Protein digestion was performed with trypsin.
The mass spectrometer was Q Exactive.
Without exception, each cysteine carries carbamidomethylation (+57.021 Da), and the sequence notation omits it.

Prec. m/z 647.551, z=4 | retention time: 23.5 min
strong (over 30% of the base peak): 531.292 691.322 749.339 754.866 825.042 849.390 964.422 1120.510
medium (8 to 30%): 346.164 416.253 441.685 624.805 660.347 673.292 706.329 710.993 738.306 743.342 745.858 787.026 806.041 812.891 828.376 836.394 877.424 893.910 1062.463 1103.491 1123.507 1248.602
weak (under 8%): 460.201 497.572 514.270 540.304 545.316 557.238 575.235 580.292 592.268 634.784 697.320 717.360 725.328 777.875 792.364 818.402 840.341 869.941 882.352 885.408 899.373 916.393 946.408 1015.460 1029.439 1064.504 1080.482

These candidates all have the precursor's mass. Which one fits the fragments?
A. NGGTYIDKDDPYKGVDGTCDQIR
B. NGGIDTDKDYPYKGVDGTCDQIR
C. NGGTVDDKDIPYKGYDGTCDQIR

B: NGGIDTDKDYPYKGVDGTCDQIR. Matched fragment ions of the b and y series: 14 for A, 22 for B and 10 for C.

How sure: secure, 99%
Fragment annotation:
y10	1120.51
y5	691.32
y13^2+	754.87
y8	964.42
y22^3+	825.04
y7	849.39
y4	531.29
y19^3+	749.34
y14^2+	836.39
y11^2+	624.81
y13-H2O^2+	745.86
y21^3+	806.04
y19^2+	1123.51
y12^2+	706.33
y20^3+	787.03
y15^2+	893.91
y10-NH3	1103.49
y18^3+	710.99
y5^2+	346.16
b7	673.29
y11	1248.60
y6	792.36
int. DTDK	460.20
b9-NH3	899.37
y12-H2O^2+	697.32
y8-H2O	946.41
y17^2+	1015.46
b9	916.39
b13-H2O^2+	725.33
y15-NH3^2+	885.41
y4-NH3	514.27